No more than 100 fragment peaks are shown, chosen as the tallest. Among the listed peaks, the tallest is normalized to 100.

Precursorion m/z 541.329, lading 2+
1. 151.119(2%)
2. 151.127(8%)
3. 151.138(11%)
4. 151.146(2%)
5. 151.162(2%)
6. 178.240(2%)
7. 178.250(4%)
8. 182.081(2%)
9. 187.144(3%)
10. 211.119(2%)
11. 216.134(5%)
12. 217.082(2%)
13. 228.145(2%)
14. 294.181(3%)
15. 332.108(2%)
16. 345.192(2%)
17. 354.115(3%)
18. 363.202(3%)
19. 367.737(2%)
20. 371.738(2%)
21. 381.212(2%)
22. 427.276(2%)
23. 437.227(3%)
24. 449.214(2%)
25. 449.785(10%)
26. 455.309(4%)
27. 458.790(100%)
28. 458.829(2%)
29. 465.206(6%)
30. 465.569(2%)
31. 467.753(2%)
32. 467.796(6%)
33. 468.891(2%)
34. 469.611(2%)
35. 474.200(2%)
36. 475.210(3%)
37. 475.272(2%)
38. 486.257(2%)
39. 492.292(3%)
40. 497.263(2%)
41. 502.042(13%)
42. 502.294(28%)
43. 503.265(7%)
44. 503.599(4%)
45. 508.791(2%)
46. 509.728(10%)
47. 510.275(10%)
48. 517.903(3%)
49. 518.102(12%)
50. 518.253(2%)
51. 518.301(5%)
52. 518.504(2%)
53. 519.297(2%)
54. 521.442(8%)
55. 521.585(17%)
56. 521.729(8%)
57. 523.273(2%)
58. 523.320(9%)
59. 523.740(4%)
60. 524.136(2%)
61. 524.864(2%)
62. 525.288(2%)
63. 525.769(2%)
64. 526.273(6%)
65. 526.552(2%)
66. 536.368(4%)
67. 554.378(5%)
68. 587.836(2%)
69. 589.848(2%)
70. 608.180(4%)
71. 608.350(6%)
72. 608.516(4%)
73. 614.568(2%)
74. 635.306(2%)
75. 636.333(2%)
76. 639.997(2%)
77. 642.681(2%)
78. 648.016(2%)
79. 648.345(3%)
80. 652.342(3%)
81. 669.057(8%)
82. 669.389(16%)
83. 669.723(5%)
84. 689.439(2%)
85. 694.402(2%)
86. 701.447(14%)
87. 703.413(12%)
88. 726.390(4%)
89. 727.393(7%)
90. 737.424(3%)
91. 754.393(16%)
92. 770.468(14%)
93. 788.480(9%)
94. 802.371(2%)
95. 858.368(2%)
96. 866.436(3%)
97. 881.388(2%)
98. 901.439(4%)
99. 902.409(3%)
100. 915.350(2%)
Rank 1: ARVKVFSKF
Est. probability: 99%
Mods: none
Elemental formula: C52H84N14O11
Monoisotopic mass: 1080.6444 Da
Precursor neutral mass: 1080.643 Da
Order taken from the database: A1-R2, V3-K4
Assigned peaks: b8++ 458.790, b6 701.447, b7-H2O 770.468, y4-H2O 510.275, b8-H2O++ 449.785, b7 788.480, b5 554.378, b4 455.309, b5-H2O 536.368, y2 294.181, y3-H2O 363.202, y3 381.212, b2 228.145, b2-NH3 211.119

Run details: The specimen is from Homo sapiens. Recorded for this sample: material: CD34-enriched hematopoietic progenitor cells from mobilized blood; clinical group: benign (no hematological malignancy); extract: HLA class I peptides (W6/32 immunoaffinity); method: nano-LC-MS/MS, Orbitrap Fusion Lumos, CID, positive. Digestion enzyme: none used. The spectra were recorded with CID fragmentation.